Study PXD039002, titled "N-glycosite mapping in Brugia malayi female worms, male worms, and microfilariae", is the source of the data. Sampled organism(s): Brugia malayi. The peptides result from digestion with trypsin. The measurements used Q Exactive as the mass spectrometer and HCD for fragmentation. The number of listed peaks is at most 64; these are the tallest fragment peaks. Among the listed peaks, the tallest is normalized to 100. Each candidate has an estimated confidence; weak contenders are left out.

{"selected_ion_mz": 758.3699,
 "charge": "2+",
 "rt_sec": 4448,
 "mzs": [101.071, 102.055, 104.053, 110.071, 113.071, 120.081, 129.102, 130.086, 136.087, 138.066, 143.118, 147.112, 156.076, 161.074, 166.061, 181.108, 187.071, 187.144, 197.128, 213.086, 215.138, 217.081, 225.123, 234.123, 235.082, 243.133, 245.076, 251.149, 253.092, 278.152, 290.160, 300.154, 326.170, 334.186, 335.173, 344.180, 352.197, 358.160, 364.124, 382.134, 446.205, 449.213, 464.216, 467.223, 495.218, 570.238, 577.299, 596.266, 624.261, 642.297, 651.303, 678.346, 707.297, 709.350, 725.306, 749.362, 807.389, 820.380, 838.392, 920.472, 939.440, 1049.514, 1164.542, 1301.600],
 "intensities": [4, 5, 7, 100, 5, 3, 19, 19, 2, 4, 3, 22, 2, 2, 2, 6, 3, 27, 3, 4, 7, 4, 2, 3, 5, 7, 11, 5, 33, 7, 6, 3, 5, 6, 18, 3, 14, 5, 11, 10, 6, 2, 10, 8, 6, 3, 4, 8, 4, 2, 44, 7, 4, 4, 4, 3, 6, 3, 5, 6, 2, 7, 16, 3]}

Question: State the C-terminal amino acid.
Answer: K (lysine).

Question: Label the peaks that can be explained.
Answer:
147.112 y1 +K
278.152 y2 +M
335.173 y3 +G
464.216 y4 +E
577.299 y5 +I
678.346 y6 +T
807.389 y7 +E
920.472 y8 +L
1049.514 y9 +E
1164.542 y10 +D
1301.600 y11 +H
651.303 y11^2+
215.138 b2 +TL
352.197 b3 +H
467.223 b4 +D
596.266 b5 +E
709.350 b6 +L
838.392 b7 +E
939.440 b8 +T
129.102 y1-18
130.086 y1-17
446.205 y4-18
642.297 y11-18^2+
197.128 b2-18
334.186 b3-18
449.213 b4-18
820.380 b7-18
187.144 a2
749.362 parent-18^2+
187.071 internal-EG
217.081 internal-DE-28
225.123 internal-EL-18
243.133 internal-EL
245.076 internal-DE
251.149 internal-LH
253.092 internal-HD
300.154 internal-IEG
326.170 internal-LET-18
344.180 internal-LET
358.160 internal-DEL
364.124 internal-HDE-18
382.134 internal-HDE
495.218 internal-LHDE
102.055 immonium E
104.053 immonium M
110.071 immonium H

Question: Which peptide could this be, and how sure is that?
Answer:
* TLHDELETIEGMK | very high

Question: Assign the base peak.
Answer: At m/z 110.071: immonium H, corresponding to the immonium ion of histidine.